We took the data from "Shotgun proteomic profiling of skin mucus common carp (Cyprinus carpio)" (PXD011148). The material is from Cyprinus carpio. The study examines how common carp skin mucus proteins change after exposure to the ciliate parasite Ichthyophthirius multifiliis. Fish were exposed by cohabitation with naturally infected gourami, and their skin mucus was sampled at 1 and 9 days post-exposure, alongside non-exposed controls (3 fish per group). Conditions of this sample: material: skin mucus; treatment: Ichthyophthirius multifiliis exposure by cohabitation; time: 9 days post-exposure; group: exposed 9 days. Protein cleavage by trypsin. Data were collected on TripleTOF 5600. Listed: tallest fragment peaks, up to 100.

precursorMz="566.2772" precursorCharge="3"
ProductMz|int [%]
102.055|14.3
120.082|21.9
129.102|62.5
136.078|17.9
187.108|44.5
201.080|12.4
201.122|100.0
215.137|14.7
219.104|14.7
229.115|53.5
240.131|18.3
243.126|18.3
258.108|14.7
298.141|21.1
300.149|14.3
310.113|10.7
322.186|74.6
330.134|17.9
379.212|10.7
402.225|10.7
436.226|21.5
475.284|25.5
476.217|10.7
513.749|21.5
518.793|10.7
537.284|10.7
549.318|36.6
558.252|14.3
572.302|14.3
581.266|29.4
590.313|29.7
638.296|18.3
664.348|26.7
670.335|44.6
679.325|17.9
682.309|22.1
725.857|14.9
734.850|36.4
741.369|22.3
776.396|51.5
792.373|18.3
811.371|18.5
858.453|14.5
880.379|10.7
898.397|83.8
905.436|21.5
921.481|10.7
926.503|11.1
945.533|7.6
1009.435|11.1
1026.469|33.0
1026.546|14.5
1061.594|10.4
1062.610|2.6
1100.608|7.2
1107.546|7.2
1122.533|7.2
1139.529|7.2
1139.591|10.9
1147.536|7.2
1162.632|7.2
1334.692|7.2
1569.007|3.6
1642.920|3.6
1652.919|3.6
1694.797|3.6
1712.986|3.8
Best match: DLEAEIKSETSGDFR (0.90)
Calculated monoisotopic mass: 1695.7952 Da
Share of listed intensity explained: 44%
Cleavages seen: 9 of 14
Order not shown by the fragments: D1-L2, A4-E5, S11-D13, F14-R15
Fragment ions: 102.055 E immonium | 120.082 F immonium | 201.122 a2 | 229.115 b2 | 322.186 y2 | 476.217 y4-H2O | 513.749 y9++ | 581.266 y5 | 670.335 y12++ | 682.309 y6 | 725.857 y13-H2O++ | 734.850 y13++ | 811.371 y7 | 880.379 y8-H2O | 898.397 y8 | 1026.469 y9 | 1122.533 y10-NH3 | 1139.591 y10